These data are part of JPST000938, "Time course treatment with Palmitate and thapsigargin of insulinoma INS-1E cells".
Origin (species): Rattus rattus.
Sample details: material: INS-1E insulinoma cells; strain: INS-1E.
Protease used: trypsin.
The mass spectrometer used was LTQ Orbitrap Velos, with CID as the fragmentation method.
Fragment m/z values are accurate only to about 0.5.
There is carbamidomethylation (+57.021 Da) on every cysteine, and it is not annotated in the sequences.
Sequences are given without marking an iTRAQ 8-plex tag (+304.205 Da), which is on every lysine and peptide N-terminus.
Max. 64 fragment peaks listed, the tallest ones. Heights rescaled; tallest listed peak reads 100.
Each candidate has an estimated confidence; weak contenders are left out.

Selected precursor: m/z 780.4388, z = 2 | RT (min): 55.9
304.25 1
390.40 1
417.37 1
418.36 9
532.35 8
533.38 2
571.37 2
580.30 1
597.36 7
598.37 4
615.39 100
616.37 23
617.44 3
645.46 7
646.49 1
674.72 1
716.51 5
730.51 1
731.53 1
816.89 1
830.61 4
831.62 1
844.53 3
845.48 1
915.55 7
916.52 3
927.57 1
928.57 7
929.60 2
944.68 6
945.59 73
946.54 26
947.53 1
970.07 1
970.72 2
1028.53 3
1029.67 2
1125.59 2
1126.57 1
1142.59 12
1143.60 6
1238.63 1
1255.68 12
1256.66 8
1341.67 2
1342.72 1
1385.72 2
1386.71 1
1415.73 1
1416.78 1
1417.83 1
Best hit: LNLANDPTIER - 99%
Modified residues: only the fixed ones; Molecular formula: C60[13C]7H114N19[15N]O22; Theoretical neutral mass: 1558.8622 Da; Precursor mass error: +0.6 ppm; Intensity explained: 82%; Bonds covered: 7 of 10; Neutral mass: 1558.863 Da; Order not shown by the fragments: P7-I9, E10-R11
Interpreted peaks:
304.25 1 y2
390.40 1 ?
417.37 1 ?
418.36 9 b1
532.35 8 b2
533.38 2 b2 isotope
571.37 2 ?
580.30 1 ?
597.36 7 y5-H2O
598.37 4 ?
615.39 100 y5
616.37 23 y5 isotope
617.44 3 ?
645.46 7 b3
646.49 1 b3 isotope
674.72 1 ?
716.51 5 b4
730.51 1 ?
731.53 1 ?
816.89 1 ?
830.61 4 b5
831.62 1 b5 isotope
844.53 3 y7
845.48 1 y7 isotope
915.55 7 y8
916.52 3 y8 isotope
927.57 1 b6-H2O
928.57 7 b6-NH3
929.60 2 b6-NH3 isotope
944.68 6 ?
945.59 73 b6
946.54 26 b6 isotope
947.53 1 ?
970.07 1 ?
970.72 2 ?
1028.53 3 y9
1029.67 2 y9 isotope
1125.59 2 ?
1126.57 1 ?
1142.59 12 y10
1143.60 6 ?
1238.63 1 ?
1255.68 12 ?
1256.66 8 ?
1341.67 2 ?
1342.72 1 ?
1385.72 2 ?
1386.71 1 ?
1415.73 1 ?
1416.78 1 ?
1417.83 1 ?